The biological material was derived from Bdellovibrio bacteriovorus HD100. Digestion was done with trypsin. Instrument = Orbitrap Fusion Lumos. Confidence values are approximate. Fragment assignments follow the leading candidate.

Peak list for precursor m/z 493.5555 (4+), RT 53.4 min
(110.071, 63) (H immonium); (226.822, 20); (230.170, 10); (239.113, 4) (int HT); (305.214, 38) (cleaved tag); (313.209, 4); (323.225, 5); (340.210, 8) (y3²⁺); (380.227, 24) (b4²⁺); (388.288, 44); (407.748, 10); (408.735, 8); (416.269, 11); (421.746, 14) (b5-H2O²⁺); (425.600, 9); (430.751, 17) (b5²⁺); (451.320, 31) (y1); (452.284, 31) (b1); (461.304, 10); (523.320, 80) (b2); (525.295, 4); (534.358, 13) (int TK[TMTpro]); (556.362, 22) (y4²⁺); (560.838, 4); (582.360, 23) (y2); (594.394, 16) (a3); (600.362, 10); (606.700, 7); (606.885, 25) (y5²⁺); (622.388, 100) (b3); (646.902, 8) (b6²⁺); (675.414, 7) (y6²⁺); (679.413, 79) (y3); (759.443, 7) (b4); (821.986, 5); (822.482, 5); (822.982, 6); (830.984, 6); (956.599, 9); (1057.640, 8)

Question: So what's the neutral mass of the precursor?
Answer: The neutral mass is 1970.193 Da, from (m/z − 1.00728) × 4.

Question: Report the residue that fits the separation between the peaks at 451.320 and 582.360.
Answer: Difference 131.040, in line with methionine (M) (residue mass 131.040).

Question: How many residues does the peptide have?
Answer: A total of 9 residues.

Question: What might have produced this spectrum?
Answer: [TMTpro]-FAVHTK[TMTpro]PMK[TMTpro] (confident)

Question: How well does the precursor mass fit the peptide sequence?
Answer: Calculation gives m/z 493.5562, hence an error of -1.4 ppm.